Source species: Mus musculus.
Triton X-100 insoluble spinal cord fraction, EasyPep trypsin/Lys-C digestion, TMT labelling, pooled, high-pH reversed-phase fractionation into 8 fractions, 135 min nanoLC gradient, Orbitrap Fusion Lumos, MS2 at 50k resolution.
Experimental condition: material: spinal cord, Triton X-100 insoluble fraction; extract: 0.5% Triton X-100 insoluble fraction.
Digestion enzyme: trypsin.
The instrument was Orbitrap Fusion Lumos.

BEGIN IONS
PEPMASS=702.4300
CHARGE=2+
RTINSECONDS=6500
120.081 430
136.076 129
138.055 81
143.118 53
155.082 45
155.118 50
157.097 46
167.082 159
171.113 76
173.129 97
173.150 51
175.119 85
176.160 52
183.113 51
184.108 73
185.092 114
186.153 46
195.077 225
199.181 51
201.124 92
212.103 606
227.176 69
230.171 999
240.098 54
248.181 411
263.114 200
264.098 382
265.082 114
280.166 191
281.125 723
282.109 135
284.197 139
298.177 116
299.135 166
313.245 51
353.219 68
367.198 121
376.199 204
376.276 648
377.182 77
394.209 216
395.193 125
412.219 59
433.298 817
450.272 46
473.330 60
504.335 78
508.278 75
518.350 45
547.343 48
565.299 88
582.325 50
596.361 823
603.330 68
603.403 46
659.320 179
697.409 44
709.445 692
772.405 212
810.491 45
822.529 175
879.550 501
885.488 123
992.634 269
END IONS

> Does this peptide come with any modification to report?
Yes. Mods: a TMT 6/10/11-plex tag on K11.

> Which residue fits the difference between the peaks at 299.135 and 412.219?
The distance between the peaks is 113.084, which fits the residue mass of leucine or isoleucine (L/I), 113.084.

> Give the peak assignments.
136.076: imm(Y) | 143.118: internal-LG-CO | 157.097: internal-PS-CO | 167.082: internal-PS-H2O | 171.113: internal-LG | 173.129: internal-SL-CO | 183.113: internal-SL-H2O | 184.108: a2 | 185.092: internal-PS | 195.077: b2-NH3 | 199.181: internal-LL-CO | 201.124: internal-SL | 212.103: b2 | 227.176: internal-LL | 230.171: cleaved tag | 280.166: internal-PSL-H2O | 281.125: b3-H2O | 282.109: b3-NH3 | 284.197: internal-LLG | 298.177: internal-PSL | 299.135: b3 | 376.276: y1 | 394.209: b4-H2O | 395.193: b4-NH3 | 412.219: b4 | 433.298: y2 | 508.278: b5-NH3 | 565.299: b6-NH3 | 582.325: b6 | 596.361: y3 | 709.445: y4 | 822.529: y5 | 879.550: y6 | 992.634: y7

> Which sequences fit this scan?
NPSLLGILYGK[+229.1629]
Confidence: very strong, 99%

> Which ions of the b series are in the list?
b2, b3, b4 and b6.